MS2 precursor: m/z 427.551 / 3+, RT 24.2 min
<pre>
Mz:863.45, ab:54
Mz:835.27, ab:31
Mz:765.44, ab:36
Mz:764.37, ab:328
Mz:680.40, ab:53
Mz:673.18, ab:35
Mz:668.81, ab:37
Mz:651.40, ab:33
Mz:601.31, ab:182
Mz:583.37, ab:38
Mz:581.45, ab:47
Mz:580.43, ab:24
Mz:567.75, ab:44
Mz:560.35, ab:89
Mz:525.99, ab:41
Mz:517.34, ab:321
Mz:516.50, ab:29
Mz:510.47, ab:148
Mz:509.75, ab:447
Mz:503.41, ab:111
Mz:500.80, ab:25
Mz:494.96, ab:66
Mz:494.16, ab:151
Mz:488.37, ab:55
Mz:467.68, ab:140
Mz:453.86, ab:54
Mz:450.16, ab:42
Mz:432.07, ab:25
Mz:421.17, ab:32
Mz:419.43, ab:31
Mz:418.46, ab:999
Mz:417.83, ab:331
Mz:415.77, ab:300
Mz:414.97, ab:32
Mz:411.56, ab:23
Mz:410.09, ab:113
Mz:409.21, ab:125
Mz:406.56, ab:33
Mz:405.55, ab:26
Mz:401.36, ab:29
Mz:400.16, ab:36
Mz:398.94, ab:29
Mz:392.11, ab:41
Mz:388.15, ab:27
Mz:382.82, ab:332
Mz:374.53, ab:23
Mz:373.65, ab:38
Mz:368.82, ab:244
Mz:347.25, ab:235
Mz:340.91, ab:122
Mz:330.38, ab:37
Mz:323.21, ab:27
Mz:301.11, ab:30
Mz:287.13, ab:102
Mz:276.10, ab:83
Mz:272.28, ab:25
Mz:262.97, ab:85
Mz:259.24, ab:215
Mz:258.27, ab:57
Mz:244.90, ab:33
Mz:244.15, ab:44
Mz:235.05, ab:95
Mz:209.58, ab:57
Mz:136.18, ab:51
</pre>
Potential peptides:
* DDKELYVAAEK: 99%
Modified residues: none | Elemental formula: C56H89N13O21 | Calculated monoisotopic mass: 1279.6296 Da | Share of listed intensity explained: 36% | Backbone bonds with an ion: 8 of 10 | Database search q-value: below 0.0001 | Precursor neutral mass: 1279.631 Da
Annotated peaks: y2 = 276.10, y3 = 347.25, y5 = 517.34, y5++ = 259.24, y6 = 680.40, y6++ = 340.91, y9++ = 525.99, b4 = 488.37, b5 = 601.31, b6 = 764.37, b6++ = 382.82, b7 = 863.45, b8++ = 467.68, b9++ = 503.41, b10++ = 567.75, y2-H2O = 258.27, imm Y = 136.18, b6 isotope = 765.44

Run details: The sample under study is from Verticillium longisporum. Sample details: strain: Vl43; material: culture supernatant (exoproteome); medium: simulated xylem medium; time: 4 days in test medium after 4 days pre-culture. Enzyme used for proteolysis: trypsin. The spectra come from LTQ Orbitrap Velos, and fragmentation was by CID. Expect fragment mass errors of up to 0.5 m/z.